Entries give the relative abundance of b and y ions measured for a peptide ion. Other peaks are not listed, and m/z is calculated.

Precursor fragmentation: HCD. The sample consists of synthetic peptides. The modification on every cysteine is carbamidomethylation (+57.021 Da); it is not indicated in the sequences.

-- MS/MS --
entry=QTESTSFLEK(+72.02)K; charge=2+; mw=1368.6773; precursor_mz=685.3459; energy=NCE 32
mz | Rel. Int. | ion
:--- | :--- | :---
147.11 | 3896 | y1
230.11 | 2151 | b2
347.23 | 10000 | y2
359.16 | 466 | b3
368.72 | 23 | y5 2+
412.23 | 120 | y6 2+
446.19 | 202 | b4
462.76 | 102 | y7 2+
476.27 | 3677 | y3
506.27 | 53 | y8 2+
589.36 | 4153 | y4
634.27 | 186 | b6
736.42 | 4370 | y5
823.46 | 6255 | y6
924.50 | 3674 | y7
1011.54 | 4504 | y8
1023.46 | 533 | b9
1140.58 | 3958 | y9
1241.63 | 920 | y10

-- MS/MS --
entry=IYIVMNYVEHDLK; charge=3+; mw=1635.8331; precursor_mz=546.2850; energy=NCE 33
mz | Rel. Int. | ion
:--- | :--- | :---
147.11 | 4888 | y1
260.20 | 4314 | y2
277.15 | 10000 | b2
321.17 | 147 | y5 2+
375.22 | 1329 | y3
390.24 | 847 | b3
452.23 | 1044 | y7 2+
489.31 | 261 | b4
509.25 | 1067 | y8 2+
512.28 | 4302 | y4
574.77 | 2395 | y9 2+
624.31 | 1941 | y10 2+
641.33 | 4043 | y5
680.85 | 1169 | y11 2+
740.39 | 4841 | y6
762.38 | 540 | y12 2+
903.46 | 4287 | y7
1017.50 | 6118 | y8
1148.54 | 8188 | y9
1247.61 | 3040 | y10

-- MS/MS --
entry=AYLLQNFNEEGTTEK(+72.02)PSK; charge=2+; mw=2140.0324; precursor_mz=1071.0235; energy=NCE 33
mz | Rel. Int. | ion
:--- | :--- | :---
147.11 | 1250 | y1
234.14 | 1544 | y2
235.11 | 10000 | b2
331.20 | 9497 | y3
348.19 | 7788 | b3
461.28 | 757 | b4
531.31 | 4753 | y4
660.36 | 847 | y5
761.40 | 1100 | y6
850.45 | 340 | b7
862.45 | 892 | y7
919.47 | 2769 | y8
1048.52 | 2125 | y9
1177.56 | 1274 | y10
1222.57 | 544 | b10
1291.60 | 2805 | y11
1438.67 | 1627 | y12
1552.71 | 2096 | y13
1680.77 | 691 | y14

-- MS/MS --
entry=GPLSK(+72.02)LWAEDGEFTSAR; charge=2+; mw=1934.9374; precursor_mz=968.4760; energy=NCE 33
mz | Rel. Int. | ion
:--- | :--- | :---
155.08 | 7925 | b2
175.12 | 10000 | y1
268.17 | 5747 | b3
333.19 | 1792 | y3
355.20 | 2146 | b4
555.31 | 1245 | b5
767.37 | 6030 | y7
882.40 | 2073 | y8
1011.44 | 1959 | y9
1082.47 | 4504 | y10
1169.58 | 3149 | b10
1268.55 | 6445 | y11
1381.64 | 4021 | y12

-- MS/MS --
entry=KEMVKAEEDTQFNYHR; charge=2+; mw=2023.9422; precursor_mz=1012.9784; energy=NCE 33
mz | Rel. Int. | ion
:--- | :--- | :---
175.12 | 6152 | y1
312.18 | 2859 | y2
475.24 | 1699 | y3
589.28 | 2761 | y4
736.35 | 1938 | y5
864.41 | 2393 | y6
965.46 | 4695 | y7
1080.49 | 2961 | y8
1209.53 | 4995 | y9
1338.57 | 5859 | y10
1409.61 | 10000 | y11